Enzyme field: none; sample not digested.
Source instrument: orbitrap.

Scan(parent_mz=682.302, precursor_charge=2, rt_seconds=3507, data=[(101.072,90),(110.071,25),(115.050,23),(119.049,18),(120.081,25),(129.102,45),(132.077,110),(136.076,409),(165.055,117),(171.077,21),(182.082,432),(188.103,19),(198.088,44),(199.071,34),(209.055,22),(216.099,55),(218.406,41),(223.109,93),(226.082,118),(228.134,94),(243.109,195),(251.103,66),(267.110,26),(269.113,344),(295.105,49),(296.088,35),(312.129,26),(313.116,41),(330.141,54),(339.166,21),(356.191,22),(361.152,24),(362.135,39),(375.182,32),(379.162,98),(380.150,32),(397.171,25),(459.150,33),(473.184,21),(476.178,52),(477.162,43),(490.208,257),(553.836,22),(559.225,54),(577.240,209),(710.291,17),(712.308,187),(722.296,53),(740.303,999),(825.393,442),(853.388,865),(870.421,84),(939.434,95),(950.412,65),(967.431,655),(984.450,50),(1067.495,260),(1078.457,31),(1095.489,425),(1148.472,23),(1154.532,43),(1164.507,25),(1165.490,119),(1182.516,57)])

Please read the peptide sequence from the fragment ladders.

The 2+ precursor ion, m/z 682.302, has neutral mass 1362.589 Da.

y ladder, starting at 19.018 for water plus a proton, read from the C-terminus:
y1 182.082: +163.064 = Y
y2 269.113: +87.031 = S
y3 397.171: +128.058 = Q
Last y -> MH+ (whole peptide): 966.43 = a gap, left open

Here is the b series, read from the N-terminus and starting from a proton (1.007):
b(n) 375.182: +374.175 = a gap, left open
b(n) 490.208: +115.026 = D
b(n) 577.240: +87.032 = S
b(n) 740.303: +163.063 = Y
b(n) 853.388: +113.085 = L/I
b(n) 967.431: +114.043 = N
b(n) 1095.489: +128.058 = Q
b(n) 1182.516: +87.027 = S
Interval from the last b ion to the full peptide (MH+ less H2O): 163.07 = Y

Putting the steps together: {374.175}DSYLNQSY. This is not a full sequence. Leu and Ile weigh the same, so both are written L.

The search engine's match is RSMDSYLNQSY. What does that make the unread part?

374.175 = RSM (calculated 374.174)
Its calculated mass is 1362.587 Da, and the precursor gives 1362.589.

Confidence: high, 99%
Fragment assignments:
182.082	y1
269.113	y2
397.171	y3
375.182	b3
490.208	b4
577.240	b5
740.303	b6
853.388	b7
967.431	b8
1095.489	b9
1182.516	b10
251.103	y2-18
379.162	y3-18
380.150	y3-17
473.184	b4-17
559.225	b5-18
722.296	b6-18
950.412	b8-17
1078.457	b9-17
1164.507	b10-18
1165.490	b10-17
712.308	a6
825.393	a7
939.434	a8
1067.495	a9
1154.532	a10
188.103	internal-QS-28
198.088	internal-QS-18
216.099	internal-QS
228.134	internal-LN
243.109	internal-NQ
312.129	internal-NQS-18
330.141	internal-NQS
356.191	internal-LNQ
101.072	imm(Q)
136.076	imm(Y)